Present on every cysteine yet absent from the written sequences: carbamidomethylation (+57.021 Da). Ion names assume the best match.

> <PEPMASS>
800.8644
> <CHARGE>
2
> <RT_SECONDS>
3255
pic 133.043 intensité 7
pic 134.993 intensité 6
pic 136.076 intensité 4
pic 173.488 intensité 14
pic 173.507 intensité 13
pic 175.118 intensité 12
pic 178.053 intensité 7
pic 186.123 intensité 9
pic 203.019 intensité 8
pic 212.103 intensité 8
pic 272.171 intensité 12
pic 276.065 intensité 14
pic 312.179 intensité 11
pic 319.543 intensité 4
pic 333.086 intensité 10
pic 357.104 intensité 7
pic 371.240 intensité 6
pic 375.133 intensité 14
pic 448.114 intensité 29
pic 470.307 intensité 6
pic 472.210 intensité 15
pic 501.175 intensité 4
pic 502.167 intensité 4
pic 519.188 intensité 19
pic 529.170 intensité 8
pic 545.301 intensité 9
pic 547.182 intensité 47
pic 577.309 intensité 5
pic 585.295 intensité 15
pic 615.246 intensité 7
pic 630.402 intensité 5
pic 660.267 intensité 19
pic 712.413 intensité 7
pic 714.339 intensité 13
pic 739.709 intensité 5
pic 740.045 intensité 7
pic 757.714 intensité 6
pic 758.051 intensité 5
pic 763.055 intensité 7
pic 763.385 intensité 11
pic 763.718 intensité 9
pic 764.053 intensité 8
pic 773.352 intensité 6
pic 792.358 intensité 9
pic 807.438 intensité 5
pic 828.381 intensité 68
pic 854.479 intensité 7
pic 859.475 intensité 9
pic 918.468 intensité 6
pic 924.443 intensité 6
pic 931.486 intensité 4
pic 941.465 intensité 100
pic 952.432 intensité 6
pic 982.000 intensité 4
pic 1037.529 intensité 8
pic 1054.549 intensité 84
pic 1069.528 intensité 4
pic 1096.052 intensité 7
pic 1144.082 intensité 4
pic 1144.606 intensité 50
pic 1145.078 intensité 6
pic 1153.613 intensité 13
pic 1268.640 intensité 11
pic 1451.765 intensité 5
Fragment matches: y1 +R at 175.118, y2 +H at 312.179, y3 +C at 472.210, y4 +L at 585.295, y5 +E at 714.339, y6 +N at 828.381, y7 +I at 941.465, y8 +I at 1054.549, y9 +V at 1153.613, y9^2+ at 577.309, y10 +D at 1268.640, b3 +GDC at 333.086, b4 +D at 448.114, b5 +V at 547.182, b6 +I at 660.267, b7 +I at 773.352, y7-NH3 at 924.443, y8-NH3 at 1037.529, b5-H2O at 529.170, a5 at 519.188, prec-NH3^2+ at 792.358, internal-DC at 276.065, internal-CDV at 375.133, immonium C(cam) at 133.043
Sequence: GDCDVIINELCHR - 99%
Modified residues: only the fixed ones; Molecular formula: C64H105N21O23S2; Theoretical neutral mass: 1599.7134 Da; Explained intensity: 63%; Backbone bonds with an ion: 10 of 12; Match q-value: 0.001; From protein: NAD-dependent protein deacetylase sirtuin-1 (SIRT1, Q96EB6); Protein positions: 480-492; Order not shown by the fragments: G1-C3

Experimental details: Sample species: Homo sapiens. The study examines how the deacetylase Sirt1 binds and deacetylates the tumor suppressor p53, using recombinant proteins expressed in E. coli. Acetylated and non-acetylated p53 variants (monomeric, dimeric, tetrameric) were incubated with Sirt1 and analysed by native MS, time-resolved deacetylation LC-MS and DSBU cross-linking MS. The sample: material: recombinant acetylated p53 with Sirt1; genotype: p53 wild type (tetrameric), acetylated by p300; treatment: Sirt1 deacetylation with NAD+; time: 0 min after Sirt1 addition; extract: ArgC digest. Note that fragmentation was by HCD.